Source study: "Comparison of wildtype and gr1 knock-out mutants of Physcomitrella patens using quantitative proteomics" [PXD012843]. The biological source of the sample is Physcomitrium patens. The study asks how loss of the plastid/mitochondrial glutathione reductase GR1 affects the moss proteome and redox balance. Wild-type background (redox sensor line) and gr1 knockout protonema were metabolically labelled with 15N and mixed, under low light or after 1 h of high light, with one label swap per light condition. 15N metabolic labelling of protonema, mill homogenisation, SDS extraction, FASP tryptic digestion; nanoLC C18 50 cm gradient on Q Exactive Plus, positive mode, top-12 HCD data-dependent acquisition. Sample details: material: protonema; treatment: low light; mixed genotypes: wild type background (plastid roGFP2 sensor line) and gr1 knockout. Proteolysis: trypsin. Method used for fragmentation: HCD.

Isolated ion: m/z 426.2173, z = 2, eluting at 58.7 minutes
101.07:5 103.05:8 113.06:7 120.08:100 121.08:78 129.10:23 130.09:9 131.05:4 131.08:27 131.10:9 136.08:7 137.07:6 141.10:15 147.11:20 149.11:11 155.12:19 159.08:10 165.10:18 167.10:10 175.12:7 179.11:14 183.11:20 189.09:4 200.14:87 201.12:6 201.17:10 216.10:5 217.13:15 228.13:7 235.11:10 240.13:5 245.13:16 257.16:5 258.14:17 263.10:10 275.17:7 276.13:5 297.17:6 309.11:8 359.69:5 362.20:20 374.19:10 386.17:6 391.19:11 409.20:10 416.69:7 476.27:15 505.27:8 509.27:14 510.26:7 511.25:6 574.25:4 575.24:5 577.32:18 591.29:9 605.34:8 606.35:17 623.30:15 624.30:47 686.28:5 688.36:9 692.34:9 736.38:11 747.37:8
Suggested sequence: NIDFSQK
Est. probability: 0.99
Chemical formula: C37H58N10O13; Precursor error: +1.8 ppm; Share of listed intensity explained: 39%; Protein: Small ribosomal subunit protein uS4c (rps4, Q6YXP3); Taxon: Physcomitrium patens; Observed mass: 850.420 Da
Peak identities: 101.07 -> imm Q; 120.08 -> imm F; 129.10 -> y1-H2O; 130.09 -> y1-NH3; 147.11 -> y1; 200.14 -> a2; 228.13 -> b2; 257.16 -> y2-H2O; 258.14 -> y2-NH3; 275.17 -> y2; 362.20 -> y3; 509.27 -> y4; 624.30 -> y5